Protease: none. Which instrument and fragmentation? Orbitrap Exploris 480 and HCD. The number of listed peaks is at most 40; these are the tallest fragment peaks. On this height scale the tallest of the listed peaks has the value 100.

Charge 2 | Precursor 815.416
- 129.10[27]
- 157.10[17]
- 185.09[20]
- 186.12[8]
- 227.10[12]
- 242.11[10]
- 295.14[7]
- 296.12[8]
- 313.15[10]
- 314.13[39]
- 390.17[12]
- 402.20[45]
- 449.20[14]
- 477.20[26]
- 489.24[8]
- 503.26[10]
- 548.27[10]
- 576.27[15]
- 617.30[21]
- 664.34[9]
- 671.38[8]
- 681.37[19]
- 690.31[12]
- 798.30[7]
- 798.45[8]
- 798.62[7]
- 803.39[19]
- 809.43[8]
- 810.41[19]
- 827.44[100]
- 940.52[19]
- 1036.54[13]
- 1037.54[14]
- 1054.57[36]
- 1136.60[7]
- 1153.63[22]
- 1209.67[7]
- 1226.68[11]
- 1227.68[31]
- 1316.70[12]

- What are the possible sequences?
  1. SPEYVNLPINGNGKQ	99%

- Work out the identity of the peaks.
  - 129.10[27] ?
- 157.10[17] a2
- 185.09[20] b2
- 186.12[8] GK internal
- 227.10[12] PE internal
- 242.11[10] ?
- 295.14[7] ?
- 296.12[8] b3-H2O
- 313.15[10] ?
- 314.13[39] b3
- 390.17[12] PEY internal
- 402.20[45] ?
- 449.20[14] a4
- 477.20[26] b4
- 489.24[8] PEYV internal
- 503.26[10] y5
- 548.27[10] a5
- 576.27[15] b5
- 617.30[21] y6
- 664.34[9] ?
- 671.38[8] ?
- 681.37[19] ?
- 690.31[12] b6
- 798.30[7] ?
- 798.45[8] ?
- 798.62[7] ?
- 803.39[19] b7
- 809.43[8] ?
- 810.41[19] y8-NH3
- 827.44[100] y8
- 940.52[19] y9
- 1036.54[13] ?
- 1037.54[14] y10-NH3
- 1054.57[36] y10
- 1136.60[7] y11-NH3
- 1153.63[22] y11
- 1209.67[7] ?
- 1226.68[11] ?
- 1227.68[31] ?
- 1316.70[12] y12

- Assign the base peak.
  m/z 827.44 is identified as y8, representing the last 8 residues (PINGNGKQ), charge 1+.